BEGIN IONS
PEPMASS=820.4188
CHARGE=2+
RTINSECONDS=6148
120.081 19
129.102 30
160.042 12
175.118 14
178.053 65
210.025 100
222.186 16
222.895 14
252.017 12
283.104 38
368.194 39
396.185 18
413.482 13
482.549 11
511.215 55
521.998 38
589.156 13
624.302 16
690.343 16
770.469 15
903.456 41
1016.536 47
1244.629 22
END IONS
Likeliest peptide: [-17.0265]-QGNIDLINVEEREK
ID confidence: 90%
Also possible: none found
PTMs: cyclisation to pyroglutamate on the N-terminus
Formula: C69H114N20O26
Intensity explained: 48%
Bonds covered: 6 of 13
Source protein: 40S ribosomal protein S12 (LtaPh_1304500, A0A640KB31)
Position in protein: 164-177
Measured neutral mass: 1638.823 Da
Peaks accounted for:
y1-18	129.102
b3	283.104
a4	368.194
b4	396.185
b5	511.215
b6	624.302
y5	690.343
y7	903.456
y8	1016.536
y10	1244.629

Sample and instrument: Species listed for the study: Leishmania tarentolae and Trypanosoma cruzi cruzi. Proteolytic enzyme: trypsin. MS/MS on Q Exactive, fragmentation by HCD.